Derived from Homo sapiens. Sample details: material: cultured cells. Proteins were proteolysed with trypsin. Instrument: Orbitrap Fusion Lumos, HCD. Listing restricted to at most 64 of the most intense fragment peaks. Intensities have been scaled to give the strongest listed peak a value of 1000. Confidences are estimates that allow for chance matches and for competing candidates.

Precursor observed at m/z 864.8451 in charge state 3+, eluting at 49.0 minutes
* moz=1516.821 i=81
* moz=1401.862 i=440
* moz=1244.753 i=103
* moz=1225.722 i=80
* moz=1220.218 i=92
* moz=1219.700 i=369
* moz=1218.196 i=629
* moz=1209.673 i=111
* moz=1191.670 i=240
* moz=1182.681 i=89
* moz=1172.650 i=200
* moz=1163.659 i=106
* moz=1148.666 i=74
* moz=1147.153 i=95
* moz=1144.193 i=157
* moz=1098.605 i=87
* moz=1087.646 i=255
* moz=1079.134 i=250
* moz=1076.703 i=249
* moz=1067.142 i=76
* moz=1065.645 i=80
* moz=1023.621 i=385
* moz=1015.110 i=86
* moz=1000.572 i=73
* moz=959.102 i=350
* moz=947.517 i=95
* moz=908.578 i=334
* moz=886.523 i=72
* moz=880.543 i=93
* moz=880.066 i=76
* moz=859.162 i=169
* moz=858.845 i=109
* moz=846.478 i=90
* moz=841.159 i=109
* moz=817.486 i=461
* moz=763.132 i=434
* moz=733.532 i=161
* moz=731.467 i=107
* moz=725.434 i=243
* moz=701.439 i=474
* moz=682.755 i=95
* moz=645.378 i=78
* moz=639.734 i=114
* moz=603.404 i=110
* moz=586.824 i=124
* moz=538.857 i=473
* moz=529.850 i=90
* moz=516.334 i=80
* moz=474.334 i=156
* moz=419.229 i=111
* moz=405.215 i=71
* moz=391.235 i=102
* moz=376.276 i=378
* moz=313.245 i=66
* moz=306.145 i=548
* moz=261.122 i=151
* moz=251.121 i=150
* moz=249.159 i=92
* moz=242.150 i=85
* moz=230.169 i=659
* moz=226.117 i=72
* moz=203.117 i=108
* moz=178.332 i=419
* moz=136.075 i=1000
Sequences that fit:
1. AAYLQETGK(+229.16)PLDETLK(+229.16)K(+229.16) - 99%
Modifications: a TMT 6/10/11-plex tag on K9, a TMT 6/10/11-plex tag on K16 and a TMT 6/10/11-plex tag on K17 | Elemental formula: C109[13C]12H201N24[15N]3O34 | Theoretical neutral mass: 2591.5143 Da | Precursor error: -0.3 ppm | Explained intensity: 65% | Source protein: Annexin A1 (ANXA1, P04083) | Residues the ladder does not order: P10-D12, T14-L15
Interpreted peaks: y1 376.276, y2 733.532, y4^2 474.334, y5 1076.703, y5^2 538.857, y8 1401.862, y8^2 701.439, y9^2 880.066, y10^2 908.578, y11^2 959.102, y12^2 1023.621, y13^2 1087.646, y14^2 1144.193, y14^3 763.132, y15^2 1225.722, y15^3 817.486, y16^3 841.159, b3 306.145, b4 419.229, b12 1516.821, y5-H2O^2 529.850, y12-NH3^2 1015.110, y13-NH3^2 1079.134, a4 391.235, parent-H2O^3 858.845, parent-NH3^3 859.162, int LQ 242.150, int YLQ 405.215, int TGK(+229.16) 516.334, int ETGK(+229.16) 645.378, Y immonium 136.075, cleaved tag 230.169